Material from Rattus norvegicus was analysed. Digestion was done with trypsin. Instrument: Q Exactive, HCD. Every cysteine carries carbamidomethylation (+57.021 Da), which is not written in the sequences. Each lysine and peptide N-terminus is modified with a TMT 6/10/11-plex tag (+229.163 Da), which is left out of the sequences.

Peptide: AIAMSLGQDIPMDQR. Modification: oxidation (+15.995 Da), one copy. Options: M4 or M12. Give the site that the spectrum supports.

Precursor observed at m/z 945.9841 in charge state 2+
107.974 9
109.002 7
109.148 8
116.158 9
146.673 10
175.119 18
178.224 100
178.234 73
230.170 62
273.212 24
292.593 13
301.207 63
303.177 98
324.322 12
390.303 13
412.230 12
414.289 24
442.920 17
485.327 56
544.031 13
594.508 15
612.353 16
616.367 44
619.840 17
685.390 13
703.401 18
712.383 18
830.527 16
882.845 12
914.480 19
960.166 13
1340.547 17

The observation of b4 at 616.367 and b5 at 703.401 is consistent with M12 and inconsistent with M4. Localized to M12: AIAMSLGQDIPM(ox)DQR.

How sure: secure, 99%
Peak assignments:
- y1, 175.119
- whole tag, 230.170
- a1, 273.212
- b1, 301.207
- y2, 303.177
- b2, 414.289
- b3, 485.327
- b4, 616.367
- b5-H2O, 685.390
- b5, 703.401